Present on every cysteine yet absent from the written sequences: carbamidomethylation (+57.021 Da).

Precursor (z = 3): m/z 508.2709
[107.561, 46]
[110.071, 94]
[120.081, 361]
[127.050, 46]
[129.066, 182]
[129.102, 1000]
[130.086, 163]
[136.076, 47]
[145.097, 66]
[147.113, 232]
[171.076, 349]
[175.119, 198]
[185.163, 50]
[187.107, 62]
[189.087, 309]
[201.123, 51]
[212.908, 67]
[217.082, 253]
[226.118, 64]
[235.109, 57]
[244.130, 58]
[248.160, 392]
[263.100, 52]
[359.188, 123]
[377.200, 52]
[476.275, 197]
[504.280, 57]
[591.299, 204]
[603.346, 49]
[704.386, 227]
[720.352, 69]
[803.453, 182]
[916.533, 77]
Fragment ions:
imm F	120.081
y1-H2O	129.102
y1-NH3	130.086
y1	147.113
a2	189.087
b2	217.082
internal DF-CO	235.109
internal DK	244.130
y2	248.160
internal DF	263.100
y3-H2O	359.188
y3	377.200
y4	476.275
internal FDKL	504.280
y5	591.299
y6	704.386
b6	720.352
y7	803.453
y8	916.533
Rank 1: TDFDKLVLDVETK 0.99
Modifications: none
Elemental formula: C68H111N15O24
Theoretical neutral mass: 1521.7926 Da
Error: -1.2 ppm
Explained intensity: 75%
Backbone bonds with an ion: 9 of 12
Order not fixed by the main ion series: T1-D2, F3-K5

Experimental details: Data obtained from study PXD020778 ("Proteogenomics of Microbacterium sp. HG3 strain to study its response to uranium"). Taxon: Microbacterium sp. Experimental condition: strain: HG3. The protein sample was treated with trypsin for digestion. Note that the instrument was Q Exactive HF.